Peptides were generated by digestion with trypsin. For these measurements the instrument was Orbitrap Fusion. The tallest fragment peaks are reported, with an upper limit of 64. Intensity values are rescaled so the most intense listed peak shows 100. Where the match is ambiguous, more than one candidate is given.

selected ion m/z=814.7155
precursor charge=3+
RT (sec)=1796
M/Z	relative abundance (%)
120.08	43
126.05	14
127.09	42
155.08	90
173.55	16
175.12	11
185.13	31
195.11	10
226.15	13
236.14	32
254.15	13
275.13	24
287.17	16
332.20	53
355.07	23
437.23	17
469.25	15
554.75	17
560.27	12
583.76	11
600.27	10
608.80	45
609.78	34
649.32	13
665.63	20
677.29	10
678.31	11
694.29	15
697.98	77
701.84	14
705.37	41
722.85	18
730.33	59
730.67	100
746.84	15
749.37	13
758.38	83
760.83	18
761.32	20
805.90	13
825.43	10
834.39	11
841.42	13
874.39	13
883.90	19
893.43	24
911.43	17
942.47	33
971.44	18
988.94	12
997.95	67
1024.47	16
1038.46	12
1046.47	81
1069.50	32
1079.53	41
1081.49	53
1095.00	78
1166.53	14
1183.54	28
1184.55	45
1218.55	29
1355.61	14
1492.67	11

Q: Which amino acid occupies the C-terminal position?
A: Arginine, i.e. R.

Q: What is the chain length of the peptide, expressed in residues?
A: It contains 23 residues.

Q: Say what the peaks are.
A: 175.12 (y1) | 705.37 (y7) | 893.43 (y9) | 1024.47 (y10) | 1081.49 (y11) | 1218.55 (y12) | 609.78 (y12++) | 1355.61 (y13) | 678.31 (y13++) | 1492.67 (y14) | 746.84 (y14++) | 883.90 (y16++) | 997.95 (y18++) | 1046.47 (y19++) | 1095.00 (y20++) | 730.33 (y20+++) | 155.08 (b2) | 254.15 (b3) | 1184.55 (y22-NH3++) | 236.14 (b3-H2O) | 127.09 (a2) | 226.15 (a3) | 195.11 (internal PP) | 275.13 (internal HH) | 560.27 (internal PPPMH) | 600.27 (internal PPMHH) | 730.67 (y20+++ 13C)

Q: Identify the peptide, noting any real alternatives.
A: GPVPPPMHHHHHGMGMPYGGVGR
Conf.: 99%
Probable second peptide in the scan: LAFLNGTAQQDHNAK/2 at m/z 814.41, with 185.13 (b2) | 332.20 (b3) | 469.25 (y4) | 911.43 (y8) | 1069.50 (y10) | 1183.54 (y11)